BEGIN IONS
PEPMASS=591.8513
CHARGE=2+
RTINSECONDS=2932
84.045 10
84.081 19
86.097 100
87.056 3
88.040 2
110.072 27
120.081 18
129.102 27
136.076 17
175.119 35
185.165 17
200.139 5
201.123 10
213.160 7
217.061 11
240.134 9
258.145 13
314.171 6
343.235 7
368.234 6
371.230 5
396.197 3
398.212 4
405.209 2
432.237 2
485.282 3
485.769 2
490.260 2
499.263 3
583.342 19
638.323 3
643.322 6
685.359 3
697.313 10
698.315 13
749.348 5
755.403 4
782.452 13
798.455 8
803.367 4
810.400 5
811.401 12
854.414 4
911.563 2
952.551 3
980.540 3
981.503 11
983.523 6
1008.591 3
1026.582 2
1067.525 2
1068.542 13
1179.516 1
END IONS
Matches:
- RDLNSVLPLR (99%)
Modified residues: none
Molecular formula: C51H91N17O15
Explained intensity: 35%
Backbone bonds with an ion: 6 of 9
Species: Mus musculus
Precursor neutral mass: 1181.688 Da
Fragment annotation: 86.097 [Imm-L/I] | 87.056 [Imm-N] | 88.040 [Imm-D] | 175.119 [y1] | 368.234 [y3-NH3] | 499.263 [b4] | 583.342 [prec-NH3++] | 685.359 [b6] | 798.455 [b7] | 911.563 [y8] | 1008.591 [b9] | 1026.582 [y9]

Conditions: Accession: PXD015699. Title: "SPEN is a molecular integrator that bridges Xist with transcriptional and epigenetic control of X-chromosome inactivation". Source organism: Mus musculus. Sample conditions: material: nuclear extract; extract: GFP-trap immunoprecipitate. Peptides were produced with trypsin as the protease. Spectra were recorded on Q Exactive HF-X using HCD fragmentation.